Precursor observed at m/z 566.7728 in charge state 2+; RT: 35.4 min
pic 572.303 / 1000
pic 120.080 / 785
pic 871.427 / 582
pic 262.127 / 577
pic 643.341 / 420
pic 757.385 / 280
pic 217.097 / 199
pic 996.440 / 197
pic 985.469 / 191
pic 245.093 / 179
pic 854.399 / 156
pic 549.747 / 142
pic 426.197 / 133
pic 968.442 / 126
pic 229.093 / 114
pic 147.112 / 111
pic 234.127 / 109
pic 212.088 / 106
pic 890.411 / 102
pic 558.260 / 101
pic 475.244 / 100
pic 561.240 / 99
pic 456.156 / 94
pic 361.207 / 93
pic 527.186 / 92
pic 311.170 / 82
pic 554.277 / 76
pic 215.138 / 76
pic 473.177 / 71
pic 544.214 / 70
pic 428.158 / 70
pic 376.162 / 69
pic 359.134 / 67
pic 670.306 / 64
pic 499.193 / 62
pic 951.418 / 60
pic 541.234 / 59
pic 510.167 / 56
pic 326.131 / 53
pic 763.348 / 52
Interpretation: FNNNAPNVDK (99%)
Formula: C48H73N15O17
Explained intensity: 68%
Cleavages seen: 7 of 9
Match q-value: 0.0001
Observed mass: 1131.531 Da
Matched peaks:
  147.112 y1
  361.207 y3
  572.303 y5
  643.341 y6
  757.385 y7
  871.427 y8
  985.469 y9
  376.162 b3
  561.240 b5
  854.399 y8-17
  968.442 y9-17
  245.093 b2-17
  359.134 b3-17
  473.177 b4-17
  544.214 b5-17
  234.127 a2
  558.260 precursor-17^2
  229.093 int. NN
  311.170 int. PNV
  426.197 int. PNVD
  120.080 F immonium

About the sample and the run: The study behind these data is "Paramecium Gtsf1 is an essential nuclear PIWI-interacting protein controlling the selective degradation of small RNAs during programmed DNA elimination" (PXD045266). Sample organism: Paramecium triaurelia. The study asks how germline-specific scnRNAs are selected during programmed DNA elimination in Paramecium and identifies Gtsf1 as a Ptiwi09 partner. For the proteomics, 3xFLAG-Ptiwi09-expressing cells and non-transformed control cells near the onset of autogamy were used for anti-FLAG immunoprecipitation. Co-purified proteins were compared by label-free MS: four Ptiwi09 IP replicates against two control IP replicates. Sample conditions: strain: 51; material: whole cells; time: about 1.5 h before onset of autogamy; extract: anti-FLAG immunoprecipitation. The protease here was trypsin. Recorded on LTQ Orbitrap Elite.